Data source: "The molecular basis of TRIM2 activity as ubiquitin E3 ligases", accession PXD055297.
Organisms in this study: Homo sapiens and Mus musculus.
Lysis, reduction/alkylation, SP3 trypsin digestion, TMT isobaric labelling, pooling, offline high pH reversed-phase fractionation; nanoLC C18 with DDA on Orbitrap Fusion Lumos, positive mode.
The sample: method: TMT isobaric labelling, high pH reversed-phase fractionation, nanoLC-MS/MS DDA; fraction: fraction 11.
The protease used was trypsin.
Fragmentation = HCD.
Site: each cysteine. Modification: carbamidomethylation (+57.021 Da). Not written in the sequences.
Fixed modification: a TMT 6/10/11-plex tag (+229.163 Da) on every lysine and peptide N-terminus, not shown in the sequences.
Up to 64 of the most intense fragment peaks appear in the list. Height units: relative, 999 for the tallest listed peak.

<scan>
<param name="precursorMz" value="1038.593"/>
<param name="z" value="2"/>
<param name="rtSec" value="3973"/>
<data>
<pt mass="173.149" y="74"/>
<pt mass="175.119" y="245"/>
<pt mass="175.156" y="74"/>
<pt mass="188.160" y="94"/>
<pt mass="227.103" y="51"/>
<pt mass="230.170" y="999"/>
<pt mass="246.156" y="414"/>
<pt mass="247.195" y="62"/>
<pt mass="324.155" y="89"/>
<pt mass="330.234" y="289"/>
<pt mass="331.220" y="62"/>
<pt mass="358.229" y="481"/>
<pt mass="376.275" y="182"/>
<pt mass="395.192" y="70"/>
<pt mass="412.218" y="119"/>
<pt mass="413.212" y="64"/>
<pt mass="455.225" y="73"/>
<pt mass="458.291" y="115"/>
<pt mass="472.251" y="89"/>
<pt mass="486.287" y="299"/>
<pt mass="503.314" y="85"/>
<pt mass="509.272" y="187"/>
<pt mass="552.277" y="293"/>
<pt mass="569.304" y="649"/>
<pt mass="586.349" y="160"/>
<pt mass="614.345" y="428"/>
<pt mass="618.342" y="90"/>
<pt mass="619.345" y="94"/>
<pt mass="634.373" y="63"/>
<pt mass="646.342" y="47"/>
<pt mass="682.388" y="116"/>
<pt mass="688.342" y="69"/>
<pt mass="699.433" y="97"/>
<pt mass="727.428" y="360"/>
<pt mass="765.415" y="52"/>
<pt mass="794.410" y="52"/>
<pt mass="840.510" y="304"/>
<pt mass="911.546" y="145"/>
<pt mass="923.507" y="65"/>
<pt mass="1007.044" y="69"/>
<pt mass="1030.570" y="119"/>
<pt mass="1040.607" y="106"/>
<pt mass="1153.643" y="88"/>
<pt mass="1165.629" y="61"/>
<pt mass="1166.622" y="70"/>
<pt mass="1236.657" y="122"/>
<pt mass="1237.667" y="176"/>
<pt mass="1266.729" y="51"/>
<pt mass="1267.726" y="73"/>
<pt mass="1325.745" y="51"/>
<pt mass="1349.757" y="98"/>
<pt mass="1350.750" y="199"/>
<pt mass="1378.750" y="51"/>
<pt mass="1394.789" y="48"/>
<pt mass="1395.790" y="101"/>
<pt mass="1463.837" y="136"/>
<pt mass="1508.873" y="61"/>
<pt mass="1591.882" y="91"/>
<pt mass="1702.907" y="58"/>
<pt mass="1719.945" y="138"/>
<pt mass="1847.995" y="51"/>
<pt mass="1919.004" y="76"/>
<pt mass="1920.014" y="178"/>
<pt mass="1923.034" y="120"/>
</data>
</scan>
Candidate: QQQLLAQNLQLPPEAR 0.99
Mods: only the fixed ones | Formula: C88[13C]4H155N26[15N]O27 | Calculated mass: 2075.1690 Da | Matched intensity: 67% | Bonds covered: 13 of 15 | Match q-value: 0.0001 | Observed mass: 2075.171 Da | Residues the ladder does not order: Q7-N8, P13-E14
Peak identities:
m/z 175.12: y1 +R
m/z 246.16: y2 +A
m/z 472.25: y4 +PE
m/z 569.30: y5 +P
m/z 682.39: y6 +L
m/z 1165.63: y10
m/z 1236.66: y11 +A
m/z 1349.76: y12 +L
m/z 358.23: b1 +Q
m/z 486.29: b2 +Q
m/z 614.35: b3 +Q
m/z 727.43: b4 +L
m/z 840.51: b5 +L
m/z 911.55: b6 +A
m/z 1153.64: b8 +QN
m/z 1266.73: b9 +L
m/z 1394.79: b10 +Q
m/z 455.23: y4-NH3
m/z 552.28: y5-NH3
m/z 330.23: a1
m/z 458.29: a2
m/z 586.35: a3
m/z 699.43: a4
m/z 227.10: internal-PE
m/z 324.16: internal-PPE
m/z 395.19: internal-PPEA
m/z 230.17: intact tag
m/z 1237.67: y11 iso1
m/z 1267.73: b9 iso1